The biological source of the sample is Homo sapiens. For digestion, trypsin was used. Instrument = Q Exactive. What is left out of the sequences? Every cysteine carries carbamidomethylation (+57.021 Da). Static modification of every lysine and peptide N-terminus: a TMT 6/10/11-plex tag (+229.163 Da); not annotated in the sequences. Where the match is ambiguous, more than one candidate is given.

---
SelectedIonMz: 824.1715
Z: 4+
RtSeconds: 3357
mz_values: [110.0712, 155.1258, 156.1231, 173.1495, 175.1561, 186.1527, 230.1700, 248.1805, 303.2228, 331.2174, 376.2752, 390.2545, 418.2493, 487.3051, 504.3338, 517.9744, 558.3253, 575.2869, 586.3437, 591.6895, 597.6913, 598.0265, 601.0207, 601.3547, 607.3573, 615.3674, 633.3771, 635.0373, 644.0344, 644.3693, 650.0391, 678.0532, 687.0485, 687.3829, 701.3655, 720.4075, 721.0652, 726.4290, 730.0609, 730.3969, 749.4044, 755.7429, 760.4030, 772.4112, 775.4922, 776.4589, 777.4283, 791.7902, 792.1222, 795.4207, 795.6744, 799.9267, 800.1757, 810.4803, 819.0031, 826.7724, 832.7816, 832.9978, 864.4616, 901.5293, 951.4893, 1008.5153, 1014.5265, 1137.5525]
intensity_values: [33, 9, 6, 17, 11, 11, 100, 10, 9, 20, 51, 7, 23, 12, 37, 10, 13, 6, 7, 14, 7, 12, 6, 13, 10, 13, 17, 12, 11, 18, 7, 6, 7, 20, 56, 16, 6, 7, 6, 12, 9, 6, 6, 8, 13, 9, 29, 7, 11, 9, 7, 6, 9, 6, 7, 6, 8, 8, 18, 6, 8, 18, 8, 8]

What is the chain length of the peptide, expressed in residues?
24 residues long.

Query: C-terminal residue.
Lysine, symbol K.

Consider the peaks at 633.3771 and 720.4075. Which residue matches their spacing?
The gap equals 87.0304 and corresponds to serine (S), which has a residue mass of 87.0320.

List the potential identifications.
1) TSPADGKPRLS[+79.9663]LHEEEGSSGSEQK | 0.98

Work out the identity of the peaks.
mz,ion
376.2752,y(1)
504.3338,y(2)
633.3771,y(3)
720.4075,y(4)
777.4283,y(5)
864.4616,y(6)
951.4893,y(7)
1008.5153,y(8)
1137.5525,y(9)
331.2174,b(1)
418.2493,b(2)
586.3437,b(4)
701.3655,b(5)
558.3253,b(7)++
615.3674,y(3)-H2O
760.4030,y(5)-NH3
303.2228,a(1)
390.2545,a(2)
487.3051,a(3)
110.0712,imm(H)
230.1700,cleaved tag

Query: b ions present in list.
b1, b2, b4, b5 and b7.

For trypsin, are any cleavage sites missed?
Missed after R9; count 1.

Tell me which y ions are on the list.
y1, y2, y3, y4, y5, y6, y7, y8 and y9.